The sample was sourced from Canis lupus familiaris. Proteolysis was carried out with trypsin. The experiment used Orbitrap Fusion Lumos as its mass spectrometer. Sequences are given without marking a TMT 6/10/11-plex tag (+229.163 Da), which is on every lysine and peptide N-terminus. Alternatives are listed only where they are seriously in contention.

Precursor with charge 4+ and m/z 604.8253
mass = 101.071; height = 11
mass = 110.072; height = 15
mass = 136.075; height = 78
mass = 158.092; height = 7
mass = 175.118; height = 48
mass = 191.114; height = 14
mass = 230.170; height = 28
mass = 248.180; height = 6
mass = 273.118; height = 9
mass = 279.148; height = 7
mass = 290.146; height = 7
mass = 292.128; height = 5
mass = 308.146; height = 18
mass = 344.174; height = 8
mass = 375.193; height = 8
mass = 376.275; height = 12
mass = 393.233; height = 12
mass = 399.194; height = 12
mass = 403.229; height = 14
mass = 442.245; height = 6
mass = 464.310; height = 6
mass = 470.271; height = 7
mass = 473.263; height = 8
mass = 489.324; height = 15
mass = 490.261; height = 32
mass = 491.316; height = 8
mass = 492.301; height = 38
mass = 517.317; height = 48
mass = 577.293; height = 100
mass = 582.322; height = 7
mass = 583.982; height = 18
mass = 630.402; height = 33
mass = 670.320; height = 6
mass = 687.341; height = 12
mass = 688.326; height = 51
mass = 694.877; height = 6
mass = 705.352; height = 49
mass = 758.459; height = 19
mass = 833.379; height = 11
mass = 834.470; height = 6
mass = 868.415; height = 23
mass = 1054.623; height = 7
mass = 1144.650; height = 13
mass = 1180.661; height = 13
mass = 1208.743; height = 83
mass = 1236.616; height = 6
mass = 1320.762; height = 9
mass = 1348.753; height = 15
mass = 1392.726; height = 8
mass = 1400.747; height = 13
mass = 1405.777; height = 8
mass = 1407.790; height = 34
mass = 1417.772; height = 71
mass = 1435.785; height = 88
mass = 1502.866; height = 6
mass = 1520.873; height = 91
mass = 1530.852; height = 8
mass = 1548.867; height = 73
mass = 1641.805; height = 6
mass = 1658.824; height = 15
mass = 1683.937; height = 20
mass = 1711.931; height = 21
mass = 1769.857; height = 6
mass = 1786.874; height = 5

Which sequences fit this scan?
SSILQHERPASLYQSSLDR - 99%

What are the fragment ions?
immonium Q	101.07
immonium H	110.07
immonium Y	136.08
y1-NH3	158.09
y1	175.12
intact tag	230.17
y2-NH3	273.12
y2	290.15
internal-YQ	292.13
y6-H2O++	344.17
y3	403.23
a3	489.32
y4	490.26
b3	517.32
y5	577.29
b8-NH3++	582.32
b4	630.40
y6-H2O	687.34
y6-NH3	688.33
y6	705.35
b5	758.46
y7	868.42
b8	1180.66
y11	1236.62
a10	1320.76
b10	1348.75
y12	1392.73
a11	1407.79
b11-H2O	1417.77
b11	1435.79
a12	1520.87
b12-H2O	1530.85
b12	1548.87
y14-NH3	1641.81
y14	1658.82
a13	1683.94
b13	1711.93
y15-NH3	1769.86
y15	1786.87

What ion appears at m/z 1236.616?
The signal at m/z 1236.616 is annotated y11: the last 11 residues (PASLYQSSLDR), charge 1+.

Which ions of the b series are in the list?
b3, b4, b5, b8, b10, b11, b12 and b13.